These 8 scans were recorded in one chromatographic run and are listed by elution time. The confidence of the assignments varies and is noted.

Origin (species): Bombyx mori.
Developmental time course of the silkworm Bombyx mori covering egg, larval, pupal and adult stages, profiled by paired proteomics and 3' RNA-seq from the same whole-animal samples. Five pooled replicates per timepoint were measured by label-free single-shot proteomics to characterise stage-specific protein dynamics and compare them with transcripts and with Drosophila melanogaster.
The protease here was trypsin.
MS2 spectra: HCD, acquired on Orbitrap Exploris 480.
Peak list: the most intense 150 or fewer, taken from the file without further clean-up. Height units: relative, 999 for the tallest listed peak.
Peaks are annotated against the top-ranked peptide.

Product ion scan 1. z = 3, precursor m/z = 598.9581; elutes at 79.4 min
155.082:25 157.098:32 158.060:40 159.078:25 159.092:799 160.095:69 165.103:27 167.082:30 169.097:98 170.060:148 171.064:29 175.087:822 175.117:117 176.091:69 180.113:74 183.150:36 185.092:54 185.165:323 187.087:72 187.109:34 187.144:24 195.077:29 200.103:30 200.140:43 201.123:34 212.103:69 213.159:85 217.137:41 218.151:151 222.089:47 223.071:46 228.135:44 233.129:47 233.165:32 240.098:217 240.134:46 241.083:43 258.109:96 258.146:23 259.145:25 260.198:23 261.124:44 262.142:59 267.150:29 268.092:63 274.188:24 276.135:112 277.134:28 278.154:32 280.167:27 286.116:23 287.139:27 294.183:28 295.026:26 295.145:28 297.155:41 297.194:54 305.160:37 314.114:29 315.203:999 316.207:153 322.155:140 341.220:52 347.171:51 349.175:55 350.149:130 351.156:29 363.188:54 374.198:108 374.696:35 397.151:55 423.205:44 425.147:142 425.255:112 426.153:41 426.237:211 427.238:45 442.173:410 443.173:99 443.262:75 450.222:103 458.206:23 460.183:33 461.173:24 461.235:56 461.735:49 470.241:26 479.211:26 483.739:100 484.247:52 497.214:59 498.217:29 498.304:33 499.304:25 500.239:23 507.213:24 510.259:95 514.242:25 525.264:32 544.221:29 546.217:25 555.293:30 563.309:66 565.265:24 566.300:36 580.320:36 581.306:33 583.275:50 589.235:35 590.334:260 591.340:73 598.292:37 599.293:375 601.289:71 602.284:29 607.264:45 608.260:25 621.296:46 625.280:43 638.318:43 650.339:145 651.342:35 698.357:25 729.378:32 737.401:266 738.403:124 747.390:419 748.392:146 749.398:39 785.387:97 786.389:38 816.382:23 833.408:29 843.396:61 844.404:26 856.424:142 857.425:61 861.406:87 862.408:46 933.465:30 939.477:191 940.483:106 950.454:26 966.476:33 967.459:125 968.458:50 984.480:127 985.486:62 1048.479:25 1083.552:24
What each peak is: y2 = 262.142, y3 = 349.175, y3²⁺ = 175.087, y4 = 450.222, y5 = 563.309, y6 = 650.339, y7 = 747.390, y7²⁺ = 374.198, y8 = 933.465, b2 = 258.146, b5 = 601.289, b7 = 861.406, y7-H2O = 729.378, b2-H2O = 240.134, b5-H2O = 583.275, b7-H2O = 843.396, a7 = 833.408, W immonium = 159.092, W immonium+i = 160.095, y7²⁺+i = 374.696, y6+i = 651.342, y7+i = 748.392, y7+2i = 749.398, b7-H2O+i = 844.404, b7+i = 862.408
Best match: EKVDEPYWPSLTSDK picked at isotope +1
Confidence in the match: 99%
Runners-up: none found
PTMs: none | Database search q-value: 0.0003 | Order taken from the database: E1-K2, V3-E5, P6-Y7, D14-K15

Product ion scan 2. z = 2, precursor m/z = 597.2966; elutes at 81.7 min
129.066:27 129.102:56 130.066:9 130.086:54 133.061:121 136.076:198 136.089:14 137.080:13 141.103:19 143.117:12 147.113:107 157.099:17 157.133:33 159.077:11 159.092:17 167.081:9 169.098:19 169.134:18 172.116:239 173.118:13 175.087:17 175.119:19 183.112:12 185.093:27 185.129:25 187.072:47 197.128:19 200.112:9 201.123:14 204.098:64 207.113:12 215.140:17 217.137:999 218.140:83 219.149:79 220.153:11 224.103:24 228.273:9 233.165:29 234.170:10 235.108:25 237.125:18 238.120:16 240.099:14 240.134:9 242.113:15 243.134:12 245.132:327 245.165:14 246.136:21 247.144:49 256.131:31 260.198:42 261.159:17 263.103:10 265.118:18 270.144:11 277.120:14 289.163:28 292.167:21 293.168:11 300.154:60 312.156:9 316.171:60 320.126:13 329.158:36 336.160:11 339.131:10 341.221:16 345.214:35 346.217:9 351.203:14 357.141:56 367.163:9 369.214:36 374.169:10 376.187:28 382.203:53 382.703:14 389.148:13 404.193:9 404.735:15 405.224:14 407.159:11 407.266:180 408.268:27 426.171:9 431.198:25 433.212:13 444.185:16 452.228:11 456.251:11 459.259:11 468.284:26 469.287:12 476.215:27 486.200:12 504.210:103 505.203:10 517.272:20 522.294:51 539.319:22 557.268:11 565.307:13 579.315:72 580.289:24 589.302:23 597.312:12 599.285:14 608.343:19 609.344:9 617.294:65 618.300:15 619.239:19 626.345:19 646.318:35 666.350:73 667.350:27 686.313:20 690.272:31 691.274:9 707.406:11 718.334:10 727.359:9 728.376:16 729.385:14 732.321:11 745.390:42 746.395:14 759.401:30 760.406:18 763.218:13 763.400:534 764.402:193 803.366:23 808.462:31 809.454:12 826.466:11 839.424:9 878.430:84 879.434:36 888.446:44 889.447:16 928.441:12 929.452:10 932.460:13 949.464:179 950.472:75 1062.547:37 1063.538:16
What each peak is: y1 = 147.113, y2 = 260.198, y3 = 407.266, y4 = 522.294, y5 = 579.315, y6 = 666.350, y7 = 763.400, y7²⁺ = 382.203, y8 = 878.430, y9 = 949.464, y10 = 1062.547, b2 = 245.132, b3 = 316.171, b4 = 431.198, y1-H2O = 129.102, y1-NH3 = 130.086, y7-H2O = 745.390, a2 = 217.137, internal PS-CO = 157.099, internal LA-CO = 157.133, internal AD-CO = 159.077, internal PS-H2O = 167.081, internal PS = 185.093, internal LA = 185.129, internal AD = 187.072, internal PSG-H2O = 224.103, internal FI-CO = 233.165, internal N[Deamidated]F-CO = 235.108, internal PSG = 242.113, internal FI = 261.159, internal N[Deamidated]F = 263.103, internal LAD = 300.154, internal GN[Deamidated]F = 320.126, internal DPSG = 357.141, internal N[Deamidated]FI = 376.187, internal SGN[Deamidated]F = 407.159, internal GN[Deamidated]FI = 433.212, internal PSGN[Deamidated]F = 504.210, internal PSGN[Deamidated]FI = 617.294, a2+i = 218.140, internal FI-CO+i = 234.170, b2+i = 246.136, y7²⁺+i = 382.703, y3+i = 408.268, internal PSGN[Deamidated]FI+i = 618.300, y6+i = 667.350, y7-H2O+i = 746.395, y7+i = 764.402, y8+i = 879.434, y9+i = 950.472
Best match: MLADPSGN[Deamidated]FIK
Confidence in the match: 99%
Runners-up: none found
PTMs: deamidation on N8 | Precursor error: -1.0 ppm | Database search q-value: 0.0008 | Order taken from the database: none

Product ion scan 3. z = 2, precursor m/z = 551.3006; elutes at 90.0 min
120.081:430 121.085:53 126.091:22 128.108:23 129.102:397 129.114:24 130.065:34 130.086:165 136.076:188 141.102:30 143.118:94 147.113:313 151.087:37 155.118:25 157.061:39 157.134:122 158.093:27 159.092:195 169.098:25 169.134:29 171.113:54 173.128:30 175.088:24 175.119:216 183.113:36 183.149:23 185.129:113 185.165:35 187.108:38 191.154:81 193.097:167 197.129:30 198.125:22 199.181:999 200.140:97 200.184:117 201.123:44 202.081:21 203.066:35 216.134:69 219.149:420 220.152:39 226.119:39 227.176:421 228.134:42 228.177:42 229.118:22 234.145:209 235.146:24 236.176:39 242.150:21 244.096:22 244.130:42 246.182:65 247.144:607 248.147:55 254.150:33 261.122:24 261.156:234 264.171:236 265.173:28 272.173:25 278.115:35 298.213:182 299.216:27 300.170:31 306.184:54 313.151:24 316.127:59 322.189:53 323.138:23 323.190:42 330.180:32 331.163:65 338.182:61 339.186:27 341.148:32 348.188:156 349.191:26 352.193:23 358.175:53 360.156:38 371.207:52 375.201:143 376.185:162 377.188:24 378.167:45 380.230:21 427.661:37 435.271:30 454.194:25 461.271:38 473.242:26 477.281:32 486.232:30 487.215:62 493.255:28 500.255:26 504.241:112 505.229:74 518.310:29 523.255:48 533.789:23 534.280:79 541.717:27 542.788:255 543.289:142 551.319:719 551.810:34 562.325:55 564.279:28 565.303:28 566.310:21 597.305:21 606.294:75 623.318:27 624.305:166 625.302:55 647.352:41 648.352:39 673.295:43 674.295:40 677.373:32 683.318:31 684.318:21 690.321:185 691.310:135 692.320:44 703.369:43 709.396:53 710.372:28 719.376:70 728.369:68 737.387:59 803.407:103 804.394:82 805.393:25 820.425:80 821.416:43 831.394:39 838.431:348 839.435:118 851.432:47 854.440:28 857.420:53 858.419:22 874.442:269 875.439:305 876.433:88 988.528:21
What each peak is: y1 = 147.113, y2 = 261.156, y3 = 376.185, y4 = 505.229, y5 = 691.310, y6 = 804.394, y7 = 875.439, y8 = 988.528, b2 = 227.176, b3 = 298.213, y1-H2O = 129.102, y1-NH3 = 130.086, y2-NH3 = 244.130, y3-H2O = 358.175, y4-H2O = 487.215, y5-H2O = 673.295, y7-H2O = 857.420, a2 = 199.181, p-NH3²⁺ = 542.788, internal ALW = 371.207, internal ALWE = 500.255, W immonium = 159.092, a2+i = 200.184, b2+i = 228.177, b3+i = 299.216, y3+i = 377.188, p-NH3²⁺+i = 543.289, y6+i = 805.393, y7-H2O+i = 858.419
Best match: LIALWEN[Deamidated]NK
Confidence in the match: 65%
Runners-up: none found

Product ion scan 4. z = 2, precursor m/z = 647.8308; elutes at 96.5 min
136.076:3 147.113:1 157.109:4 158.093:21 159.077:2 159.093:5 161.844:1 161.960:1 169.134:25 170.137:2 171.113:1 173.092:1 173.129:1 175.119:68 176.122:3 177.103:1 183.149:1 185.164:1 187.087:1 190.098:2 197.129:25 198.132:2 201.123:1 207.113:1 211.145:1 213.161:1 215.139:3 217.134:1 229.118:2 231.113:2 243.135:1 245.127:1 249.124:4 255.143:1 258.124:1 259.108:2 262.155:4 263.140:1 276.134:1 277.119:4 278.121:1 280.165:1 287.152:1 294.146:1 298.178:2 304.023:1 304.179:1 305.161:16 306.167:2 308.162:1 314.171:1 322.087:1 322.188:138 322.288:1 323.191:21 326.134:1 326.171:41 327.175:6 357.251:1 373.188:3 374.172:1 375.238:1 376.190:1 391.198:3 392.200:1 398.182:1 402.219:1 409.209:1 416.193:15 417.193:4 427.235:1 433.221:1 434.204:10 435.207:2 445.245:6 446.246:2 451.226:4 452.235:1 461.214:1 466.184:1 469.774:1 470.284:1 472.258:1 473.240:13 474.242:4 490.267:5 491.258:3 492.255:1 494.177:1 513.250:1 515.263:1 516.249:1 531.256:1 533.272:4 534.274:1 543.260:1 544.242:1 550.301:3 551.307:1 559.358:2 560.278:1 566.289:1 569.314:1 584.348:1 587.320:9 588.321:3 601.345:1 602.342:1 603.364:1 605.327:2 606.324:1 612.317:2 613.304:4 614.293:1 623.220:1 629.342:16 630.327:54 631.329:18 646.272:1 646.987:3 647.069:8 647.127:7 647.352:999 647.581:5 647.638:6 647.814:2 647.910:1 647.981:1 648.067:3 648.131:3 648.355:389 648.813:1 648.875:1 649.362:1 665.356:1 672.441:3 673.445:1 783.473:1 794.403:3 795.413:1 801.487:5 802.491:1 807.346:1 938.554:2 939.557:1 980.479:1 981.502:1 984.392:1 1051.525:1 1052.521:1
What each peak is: y1 = 175.119, y4 = 566.289, y5 = 665.356, y6 = 794.403, y7 = 980.479, y8 = 1051.525, b2 = 243.135, b3 = 314.171, y1-H2O = 157.109, y1-NH3 = 158.093, a2 = 215.139, Y immonium = 136.076, W immonium = 159.093, y1+i = 176.122, y6+i = 795.413, y8+i = 1052.521
Best match: ELAWEVDYIR picked at isotope +1
Confidence in the match: 30%
Runners-up: none found

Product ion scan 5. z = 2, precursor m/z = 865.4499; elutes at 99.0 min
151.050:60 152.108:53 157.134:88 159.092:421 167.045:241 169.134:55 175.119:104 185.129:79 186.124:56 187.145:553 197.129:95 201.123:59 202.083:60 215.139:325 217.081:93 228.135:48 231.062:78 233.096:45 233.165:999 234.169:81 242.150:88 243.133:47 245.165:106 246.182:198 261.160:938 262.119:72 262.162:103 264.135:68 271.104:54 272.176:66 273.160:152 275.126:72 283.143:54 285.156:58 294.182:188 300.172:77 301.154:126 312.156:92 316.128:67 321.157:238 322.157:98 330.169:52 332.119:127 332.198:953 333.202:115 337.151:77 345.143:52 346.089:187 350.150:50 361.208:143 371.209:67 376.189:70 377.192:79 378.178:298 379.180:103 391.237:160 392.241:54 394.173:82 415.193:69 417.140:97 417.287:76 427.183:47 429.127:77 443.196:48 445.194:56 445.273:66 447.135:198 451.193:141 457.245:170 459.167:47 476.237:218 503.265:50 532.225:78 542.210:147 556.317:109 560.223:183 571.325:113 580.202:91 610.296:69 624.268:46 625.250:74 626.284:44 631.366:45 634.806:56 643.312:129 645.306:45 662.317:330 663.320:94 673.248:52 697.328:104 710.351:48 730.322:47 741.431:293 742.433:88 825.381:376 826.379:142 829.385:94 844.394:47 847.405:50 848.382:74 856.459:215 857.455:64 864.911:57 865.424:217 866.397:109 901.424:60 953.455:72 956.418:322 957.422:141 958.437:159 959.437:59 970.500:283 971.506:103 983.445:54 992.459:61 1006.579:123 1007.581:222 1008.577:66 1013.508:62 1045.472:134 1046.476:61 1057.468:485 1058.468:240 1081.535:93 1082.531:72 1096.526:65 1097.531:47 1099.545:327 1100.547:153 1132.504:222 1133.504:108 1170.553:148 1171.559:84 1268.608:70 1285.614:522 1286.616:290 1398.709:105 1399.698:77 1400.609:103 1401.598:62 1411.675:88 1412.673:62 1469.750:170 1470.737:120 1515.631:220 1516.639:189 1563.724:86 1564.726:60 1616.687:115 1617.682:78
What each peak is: y2 = 294.182, y3 = 457.245, y4 = 556.317, y6 = 856.459, y7 = 970.500, y8 = 1099.545, y9 = 1285.614, y9²⁺ = 643.312, y10 = 1398.709, y11 = 1469.750, b2 = 261.160, b3 = 332.198, b5 = 631.366, y8-H2O = 1081.535, y9-NH3 = 1268.608, y9-NH3²⁺ = 634.806, b11-NH3²⁺ = 710.351, a2 = 233.165, internal ALW = 371.209, internal NNK[Carboxymethyl] = 415.193, W immonium = 159.092, a2+i = 234.169, b2+i = 262.162, b3+i = 333.202, y6+i = 857.455, y7+i = 971.506, y8-H2O+i = 1082.531, y8+i = 1100.547, y9+i = 1286.616
Best match: FIALWENNK[Carboxymethyl]VYFK
Confidence in the match: 75%
Runners-up: none found

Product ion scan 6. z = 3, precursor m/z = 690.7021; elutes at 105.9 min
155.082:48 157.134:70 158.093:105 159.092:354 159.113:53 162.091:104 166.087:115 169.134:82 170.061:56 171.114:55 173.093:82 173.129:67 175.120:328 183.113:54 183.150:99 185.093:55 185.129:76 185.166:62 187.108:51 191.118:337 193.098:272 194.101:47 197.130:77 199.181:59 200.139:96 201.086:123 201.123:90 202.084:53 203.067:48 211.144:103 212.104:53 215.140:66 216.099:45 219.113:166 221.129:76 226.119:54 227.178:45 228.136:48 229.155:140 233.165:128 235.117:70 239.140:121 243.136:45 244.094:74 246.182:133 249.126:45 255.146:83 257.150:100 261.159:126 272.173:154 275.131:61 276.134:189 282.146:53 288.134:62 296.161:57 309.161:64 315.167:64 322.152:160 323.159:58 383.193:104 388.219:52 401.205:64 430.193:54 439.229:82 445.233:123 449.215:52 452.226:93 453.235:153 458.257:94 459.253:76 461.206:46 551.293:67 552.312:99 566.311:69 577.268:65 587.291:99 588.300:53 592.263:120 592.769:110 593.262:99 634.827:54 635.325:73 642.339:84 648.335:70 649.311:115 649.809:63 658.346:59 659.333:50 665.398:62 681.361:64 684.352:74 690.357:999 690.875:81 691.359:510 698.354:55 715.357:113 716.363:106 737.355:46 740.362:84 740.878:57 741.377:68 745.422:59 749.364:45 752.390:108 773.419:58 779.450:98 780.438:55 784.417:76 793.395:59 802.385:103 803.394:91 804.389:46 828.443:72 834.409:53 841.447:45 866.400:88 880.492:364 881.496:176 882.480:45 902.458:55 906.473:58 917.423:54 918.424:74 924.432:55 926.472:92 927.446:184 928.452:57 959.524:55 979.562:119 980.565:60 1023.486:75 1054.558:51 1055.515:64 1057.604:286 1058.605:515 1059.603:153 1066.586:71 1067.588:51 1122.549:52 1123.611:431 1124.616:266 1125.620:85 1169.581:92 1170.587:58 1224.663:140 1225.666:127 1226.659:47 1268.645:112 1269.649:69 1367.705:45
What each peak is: y2 = 246.182, y9 = 1054.558, y10 = 1169.581, y11 = 1268.645, y11²⁺ = 634.827, y12 = 1367.705, y14²⁺ = 784.417, y15²⁺ = 841.447, b2 = 219.113, b3 = 276.134, b14²⁺ = 741.377, y2-NH3 = 229.155, a2 = 191.118, y11²⁺+i = 635.325, y10+i = 1170.587, y11+i = 1269.649
Best match: AFGLNSLVVDGH[Carbamidomethyl]DVTELVK
Confidence in the match: 25%
Runners-up: none found

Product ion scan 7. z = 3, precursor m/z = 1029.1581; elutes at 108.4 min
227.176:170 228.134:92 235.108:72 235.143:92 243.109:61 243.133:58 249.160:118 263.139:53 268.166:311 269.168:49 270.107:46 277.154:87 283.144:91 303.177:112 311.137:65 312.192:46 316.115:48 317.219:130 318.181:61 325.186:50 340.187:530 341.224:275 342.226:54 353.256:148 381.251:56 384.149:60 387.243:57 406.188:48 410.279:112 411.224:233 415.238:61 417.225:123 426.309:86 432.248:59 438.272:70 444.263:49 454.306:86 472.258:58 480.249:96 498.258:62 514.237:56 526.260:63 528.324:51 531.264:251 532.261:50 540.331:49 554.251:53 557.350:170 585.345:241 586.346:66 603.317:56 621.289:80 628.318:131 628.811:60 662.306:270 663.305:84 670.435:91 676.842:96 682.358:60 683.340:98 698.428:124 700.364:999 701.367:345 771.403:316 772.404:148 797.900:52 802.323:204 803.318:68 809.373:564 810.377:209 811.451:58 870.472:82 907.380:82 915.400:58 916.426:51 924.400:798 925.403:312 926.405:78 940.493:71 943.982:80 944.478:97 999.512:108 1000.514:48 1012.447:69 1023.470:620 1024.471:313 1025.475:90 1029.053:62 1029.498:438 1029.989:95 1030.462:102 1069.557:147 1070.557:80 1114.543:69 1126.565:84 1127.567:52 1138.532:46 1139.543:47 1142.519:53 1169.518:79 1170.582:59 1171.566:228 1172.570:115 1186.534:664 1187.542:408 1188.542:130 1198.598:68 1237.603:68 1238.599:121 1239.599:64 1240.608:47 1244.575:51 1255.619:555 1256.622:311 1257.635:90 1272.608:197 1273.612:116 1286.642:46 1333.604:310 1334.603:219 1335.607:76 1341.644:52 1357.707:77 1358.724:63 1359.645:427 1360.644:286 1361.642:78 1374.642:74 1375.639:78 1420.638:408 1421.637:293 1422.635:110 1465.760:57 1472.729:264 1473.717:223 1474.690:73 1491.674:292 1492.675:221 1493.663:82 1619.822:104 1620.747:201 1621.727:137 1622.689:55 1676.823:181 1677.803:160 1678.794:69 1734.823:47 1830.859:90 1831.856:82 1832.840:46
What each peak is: y2 = 303.177, y3 = 417.225, y4 = 531.264, y5 = 662.306, y6 = 809.373, y7 = 924.400, y8 = 1023.470, y9 = 1186.534, y10 = 1333.604, y11 = 1420.638, y12 = 1491.674, y15 = 1830.859, b2 = 227.176, b3 = 341.224, b4 = 454.306, b9 = 1126.565, b10 = 1255.619, b10²⁺ = 628.318, b11²⁺ = 676.842, b12 = 1465.760, b13²⁺ = 797.900, y4-NH3 = 514.237, y7-NH3 = 907.380, y9-NH3 = 1169.518, b10-H2O = 1237.603, b10-NH3 = 1238.599, a4 = 426.309, internal LN = 228.134, internal SF = 235.108, internal YV-CO = 235.143, internal NQ = 243.109, internal LE = 243.133, internal YV = 263.139, internal EPL = 340.187, internal PLEA = 411.224, internal PLEAS = 498.258, b3+i = 342.226, y5+i = 663.305, y6+i = 810.377, y7+i = 925.403, y7+2i = 926.405, y8+i = 1024.471, y8+2i = 1025.475, b9+i = 1127.567, y9+i = 1187.542, y9+2i = 1188.542, b10-NH3+i = 1239.599, b10-NH3+2i = 1240.608, b10+i = 1256.622, b10+2i = 1257.635, y10+i = 1334.603, y10+2i = 1335.607, y11+i = 1421.637, y11+2i = 1422.635, y12+i = 1492.675, y15+i = 1831.856
Best match: LLNIK[Carbamidomethyl]NDEEEPLEASFYVDFMNNQR
Confidence in the match: 40%
Runners-up: LLNIKNDEEE[Carbamidomethyl]PLEASFYVDFMNNQR, probability 25%
Positional isomers that this scan does not fully resolve.

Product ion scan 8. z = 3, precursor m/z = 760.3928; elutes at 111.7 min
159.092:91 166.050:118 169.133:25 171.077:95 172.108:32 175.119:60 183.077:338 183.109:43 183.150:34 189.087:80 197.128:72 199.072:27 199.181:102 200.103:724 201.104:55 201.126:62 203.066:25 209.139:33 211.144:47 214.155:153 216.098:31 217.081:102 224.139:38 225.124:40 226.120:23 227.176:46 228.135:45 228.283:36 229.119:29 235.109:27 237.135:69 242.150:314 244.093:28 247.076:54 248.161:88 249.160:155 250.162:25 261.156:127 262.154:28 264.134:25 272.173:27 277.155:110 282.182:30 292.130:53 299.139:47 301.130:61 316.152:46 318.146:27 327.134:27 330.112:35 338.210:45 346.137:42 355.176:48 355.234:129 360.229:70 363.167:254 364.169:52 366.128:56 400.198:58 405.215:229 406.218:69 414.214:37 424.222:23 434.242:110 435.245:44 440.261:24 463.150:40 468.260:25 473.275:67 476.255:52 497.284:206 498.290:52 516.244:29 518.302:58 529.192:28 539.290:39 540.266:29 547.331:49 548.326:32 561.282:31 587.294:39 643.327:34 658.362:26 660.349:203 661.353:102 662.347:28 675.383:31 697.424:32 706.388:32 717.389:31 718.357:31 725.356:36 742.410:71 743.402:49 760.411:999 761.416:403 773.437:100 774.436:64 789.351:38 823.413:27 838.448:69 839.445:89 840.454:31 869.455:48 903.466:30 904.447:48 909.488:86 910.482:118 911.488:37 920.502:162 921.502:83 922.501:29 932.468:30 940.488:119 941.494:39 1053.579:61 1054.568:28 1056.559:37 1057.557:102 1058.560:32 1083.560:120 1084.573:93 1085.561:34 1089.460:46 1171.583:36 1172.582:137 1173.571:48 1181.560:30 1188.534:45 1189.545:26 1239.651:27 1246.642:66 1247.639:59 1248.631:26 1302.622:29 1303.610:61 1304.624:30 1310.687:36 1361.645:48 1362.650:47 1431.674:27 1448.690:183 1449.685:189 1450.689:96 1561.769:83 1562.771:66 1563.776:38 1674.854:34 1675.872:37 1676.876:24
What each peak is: y2 = 261.156, y3 = 360.229, y4 = 497.284, y5 = 660.349, y6 = 773.437, y7 = 920.502, y8 = 1083.560, y9 = 1246.642, y10 = 1361.645, y11 = 1448.690, y12 = 1561.769, y13 = 1674.854, b2 = 200.103, b3 = 363.167, b4 = 476.255, b6 = 717.389, y5-NH3 = 643.327, y7-NH3 = 903.466, y11-NH3 = 1431.674, b2-NH3 = 183.077, b3-NH3 = 346.137, a2 = 172.108, internal ISD = 316.152, internal LQL = 355.234, internal SDY = 366.128, internal YHV = 400.198, internal QYL = 405.215, internal LYH = 414.214, internal YFL = 424.222, internal YLQL = 518.302, internal SDYY = 529.192, internal FLYH = 561.282, b2+i = 201.104, b3+i = 364.169, internal QYL+i = 406.218, y4+i = 498.290, y5+i = 661.353, y6+i = 774.436, y7+i = 921.502, y7+2i = 922.501, y8+i = 1084.573, y9+i = 1247.639, y10+i = 1362.650, y11+i = 1449.685, y11+2i = 1450.689, y12+i = 1562.771, y12+2i = 1563.776
Best match: AQYLQLISDYYFLYHVNK picked at isotope +1
Confidence in the match: 99%
Runners-up: none found
PTMs: none | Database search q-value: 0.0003 | Order taken from the database: A1-Q2, N17-K18